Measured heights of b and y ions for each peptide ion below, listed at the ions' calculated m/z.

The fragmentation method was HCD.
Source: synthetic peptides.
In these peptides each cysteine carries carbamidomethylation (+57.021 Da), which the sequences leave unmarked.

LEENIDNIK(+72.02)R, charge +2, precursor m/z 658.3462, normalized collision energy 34
175.12 <50> = y1
243.13 <61> = b2
372.18 <10> = b3
375.24 <22> = y2
486.22 <11> = b4
488.32 <11> = y3
599.30 <4> = b5
602.36 <49> = y4
717.39 <100> = y5
830.47 <35> = y6
944.52 <50> = y7
1073.56 <81> = y8
1202.60 <19> = y9

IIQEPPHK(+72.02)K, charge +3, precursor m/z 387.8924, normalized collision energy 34
147.11 <11> = y1
227.18 <8> = b2
242.65 <5> = y3++
291.17 <13> = y4++
339.70 <44> = y5++
347.23 <52> = y2
484.29 <44> = y3
581.33 <60> = b5
581.34 <60> = y4
678.38 <100> = b6
678.39 <100> = y5
807.44 <5> = y6

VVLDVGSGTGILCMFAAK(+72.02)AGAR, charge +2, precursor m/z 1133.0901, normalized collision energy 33
175.12 <24> = y1
199.14 <100> = b2
246.16 <6> = y2
303.18 <30> = y3
312.23 <14> = b3
374.21 <44> = y4
427.26 <88> = b4
526.32 <12> = b5
574.33 <37> = y5
645.37 <38> = y6
716.40 <46> = y7
828.45 <6> = b9
863.47 <48> = y8
885.47 <10> = b10
994.51 <41> = y9
1437.73 <28> = y13
1595.80 <35> = y15
1739.86 <43> = y17

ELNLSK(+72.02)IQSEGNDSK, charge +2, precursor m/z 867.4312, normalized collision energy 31
147.11 <100> = y1
234.14 <20> = y2
357.18 <39> = b3
463.21 <3> = y4
470.26 <12> = b4
520.24 <34> = y5
543.30 <6> = b9++
557.29 <34> = b5
649.28 <4> = y6
689.35 <1> = y12++
736.31 <32> = y7
750.86 <35> = b13++
794.38 <6> = b14++
864.37 <21> = y8
870.49 <3> = b7
977.45 <52> = y9
1177.57 <17> = y10
1264.60 <39> = y11
1271.65 <8> = b11
1377.69 <8> = y12
1385.69 <5> = b12

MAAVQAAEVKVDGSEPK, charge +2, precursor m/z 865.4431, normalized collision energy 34
147.11 <15> = y1
244.17 <100> = y2
274.12 <4> = b3
373.21 <11> = y3
460.24 <10> = y4
500.27 <6> = b10++
517.26 <92> = y5
632.29 <65> = y6
731.36 <75> = y7
999.53 <5> = b10

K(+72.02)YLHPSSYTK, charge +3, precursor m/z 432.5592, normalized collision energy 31
147.11 <100> = y1
248.16 <13> = y2
307.67 <9> = b4++
341.67 <40> = y6++
364.19 <16> = b2
410.20 <22> = y7++
443.23 <4> = b7++
466.75 <3> = y8++
477.27 <26> = b3
498.26 <8> = y4
548.28 <16> = y9++
585.29 <25> = y5
614.33 <9> = b4
682.34 <39> = y6
798.41 <1> = b6
819.40 <6> = y7
885.45 <4> = b7
932.48 <1> = y8
1048.51 <1> = b8